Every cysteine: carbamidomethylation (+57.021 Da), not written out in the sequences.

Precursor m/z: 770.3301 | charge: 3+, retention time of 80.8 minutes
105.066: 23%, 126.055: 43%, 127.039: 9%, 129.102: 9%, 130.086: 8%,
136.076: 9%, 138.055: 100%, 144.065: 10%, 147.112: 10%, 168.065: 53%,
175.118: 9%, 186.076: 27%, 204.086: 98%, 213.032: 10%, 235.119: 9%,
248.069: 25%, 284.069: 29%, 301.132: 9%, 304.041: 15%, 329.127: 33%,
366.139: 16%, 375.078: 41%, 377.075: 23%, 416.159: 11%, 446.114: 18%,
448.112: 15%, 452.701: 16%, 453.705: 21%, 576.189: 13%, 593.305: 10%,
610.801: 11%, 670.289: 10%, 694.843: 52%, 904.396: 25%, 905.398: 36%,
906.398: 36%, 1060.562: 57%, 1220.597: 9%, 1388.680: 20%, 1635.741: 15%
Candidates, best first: unassigned
Observed mass: 2307.968 Da

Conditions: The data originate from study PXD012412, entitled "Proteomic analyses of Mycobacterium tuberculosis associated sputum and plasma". Organisms in this study: Mycobacterium tuberculosis and Homo sapiens. Experimental condition: extract: FASP tryptic digest. The protease used was trypsin. Instrument: Q Exactive (fragmentation by HCD).